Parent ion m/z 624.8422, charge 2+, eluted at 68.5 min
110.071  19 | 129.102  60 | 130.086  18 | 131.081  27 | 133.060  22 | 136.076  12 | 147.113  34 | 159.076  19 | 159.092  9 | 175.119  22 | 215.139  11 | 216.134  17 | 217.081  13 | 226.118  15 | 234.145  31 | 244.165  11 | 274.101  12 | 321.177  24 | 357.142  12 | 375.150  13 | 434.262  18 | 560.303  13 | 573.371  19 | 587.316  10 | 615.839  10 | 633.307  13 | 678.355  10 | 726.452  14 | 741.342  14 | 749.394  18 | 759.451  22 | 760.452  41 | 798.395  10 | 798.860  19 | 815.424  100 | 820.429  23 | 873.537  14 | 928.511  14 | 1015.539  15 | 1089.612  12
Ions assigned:
147.11 y1 +K
234.15 y2 +S
321.18 y3 +S
434.26 y4 +I
587.32 b5
815.42 b7 +ID
928.51 b8 +I
1015.54 b9 +S
129.10 y1-H2O
130.09 y1-NH3
216.13 y2-H2O
798.40 b7-NH3
615.84 precursor-H2O++
Plausible peptides:
1. RTEISIDISSK, probability 0.99
Modified residues: none; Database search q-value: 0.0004; Order not fixed by the main ion series: R1-S5, I6-D7

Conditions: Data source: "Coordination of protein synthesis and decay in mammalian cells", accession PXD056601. Biological source: Mus musculus. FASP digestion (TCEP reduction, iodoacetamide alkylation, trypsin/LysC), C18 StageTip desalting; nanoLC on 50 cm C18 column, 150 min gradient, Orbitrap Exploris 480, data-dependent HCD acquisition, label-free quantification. Protease: trypsin. Instrument: Orbitrap Exploris 480, HCD.